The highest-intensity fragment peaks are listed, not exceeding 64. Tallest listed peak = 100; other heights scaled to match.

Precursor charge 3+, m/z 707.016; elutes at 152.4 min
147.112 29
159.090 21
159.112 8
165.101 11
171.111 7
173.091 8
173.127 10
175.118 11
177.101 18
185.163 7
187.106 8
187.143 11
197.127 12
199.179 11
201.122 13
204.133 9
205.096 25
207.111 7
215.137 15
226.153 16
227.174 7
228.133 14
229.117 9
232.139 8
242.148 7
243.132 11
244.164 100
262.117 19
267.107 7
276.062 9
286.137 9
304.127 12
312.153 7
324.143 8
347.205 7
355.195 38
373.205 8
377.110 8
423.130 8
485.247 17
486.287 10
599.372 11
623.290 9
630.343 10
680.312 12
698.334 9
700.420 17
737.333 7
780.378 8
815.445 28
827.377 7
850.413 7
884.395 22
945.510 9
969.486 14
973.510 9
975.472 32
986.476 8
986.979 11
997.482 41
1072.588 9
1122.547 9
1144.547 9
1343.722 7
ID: FGGLWHEGIFC(+57.02)DTLLEPK (prob. 0.99)
PTMs: carbamidomethylation on C11 | Formula: C99H143N23O27S | Theoretical neutral mass: 2118.0244 Da | Backbone bonds with an ion: 15 of 17 | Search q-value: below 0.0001
Fragment assignments:
y1: 147.112
immonium W: 159.090
int GL: 171.111
a2: 177.101
y3(2+): 187.106
int TL-28: 187.143
int TL-18: 197.127
int LL-28: 199.179
b2: 205.096
int TL: 215.137
y2-18: 226.153
int LL: 227.174
int GGL: 228.133
int LE: 243.132
y2: 244.164
b3: 262.117
int HE: 267.107
int C(+57.02)D: 276.062
int WH: 324.143
y3-18: 355.195
y3: 373.205
int C(+57.02)DT: 377.110
int FC(+57.02)D: 423.130
y4: 486.287
y5: 599.372
b6: 698.334
y6: 700.420
y7: 815.445
b7: 827.377
b8: 884.395
a9: 969.486
y8: 975.472
y17(2+): 986.476
y17(2+) M+1: 986.979
b9: 997.482
y9: 1122.547
b10: 1144.547

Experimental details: The sample was obtained from Sparus aurata. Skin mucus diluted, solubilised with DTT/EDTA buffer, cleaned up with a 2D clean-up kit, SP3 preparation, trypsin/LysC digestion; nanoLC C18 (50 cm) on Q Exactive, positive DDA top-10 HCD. Experimental condition: material: skin mucus; treatment: hypoxia. Digestion was done with trypsin. The mass spectrometer was Q Exactive.